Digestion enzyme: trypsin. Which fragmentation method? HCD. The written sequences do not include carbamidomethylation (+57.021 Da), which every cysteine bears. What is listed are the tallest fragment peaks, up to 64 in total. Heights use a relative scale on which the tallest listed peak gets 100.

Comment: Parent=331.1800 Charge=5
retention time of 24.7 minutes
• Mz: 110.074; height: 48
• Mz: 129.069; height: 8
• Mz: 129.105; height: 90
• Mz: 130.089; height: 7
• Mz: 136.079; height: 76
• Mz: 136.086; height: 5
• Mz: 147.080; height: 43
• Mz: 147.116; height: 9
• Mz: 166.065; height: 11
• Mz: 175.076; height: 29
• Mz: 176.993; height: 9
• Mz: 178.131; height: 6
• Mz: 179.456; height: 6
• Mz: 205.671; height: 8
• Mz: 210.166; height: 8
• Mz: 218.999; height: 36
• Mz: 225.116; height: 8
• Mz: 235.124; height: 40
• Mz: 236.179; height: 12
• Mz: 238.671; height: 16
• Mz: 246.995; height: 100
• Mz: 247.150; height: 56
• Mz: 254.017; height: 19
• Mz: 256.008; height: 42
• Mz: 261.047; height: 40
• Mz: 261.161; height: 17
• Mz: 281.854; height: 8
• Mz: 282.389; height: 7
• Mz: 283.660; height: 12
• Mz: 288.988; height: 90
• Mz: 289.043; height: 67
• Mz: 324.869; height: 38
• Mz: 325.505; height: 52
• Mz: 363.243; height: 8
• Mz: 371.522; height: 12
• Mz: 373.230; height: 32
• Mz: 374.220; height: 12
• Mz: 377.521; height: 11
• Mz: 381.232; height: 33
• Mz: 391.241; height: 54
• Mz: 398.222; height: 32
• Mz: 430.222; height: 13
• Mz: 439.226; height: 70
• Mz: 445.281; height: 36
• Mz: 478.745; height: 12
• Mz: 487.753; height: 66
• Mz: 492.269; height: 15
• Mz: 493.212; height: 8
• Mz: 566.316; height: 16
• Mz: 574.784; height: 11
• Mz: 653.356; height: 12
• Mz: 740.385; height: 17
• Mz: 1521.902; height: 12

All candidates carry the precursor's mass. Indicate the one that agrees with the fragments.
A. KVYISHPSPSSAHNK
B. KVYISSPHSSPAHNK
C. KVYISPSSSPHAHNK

Final answer: B, KVYISSPHSSPAHNK.

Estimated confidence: secure, 99%
Annotation: y1-H2O (129.105), immonium Y (136.079), y8++ (439.226), y9++ (487.753), b3 (391.241), y9+++ (325.505), immonium H (110.074), y3 (398.222), b3-H2O (373.230), y2 (261.161), y7 (740.385), y5 (566.316), y8-H2O++ (430.222), y5++ (283.660), y9-H2O++ (478.745), y11++ (574.784), y1 (147.116), a3 (363.243), b2-H2O (210.166), y1-NH3 (130.089)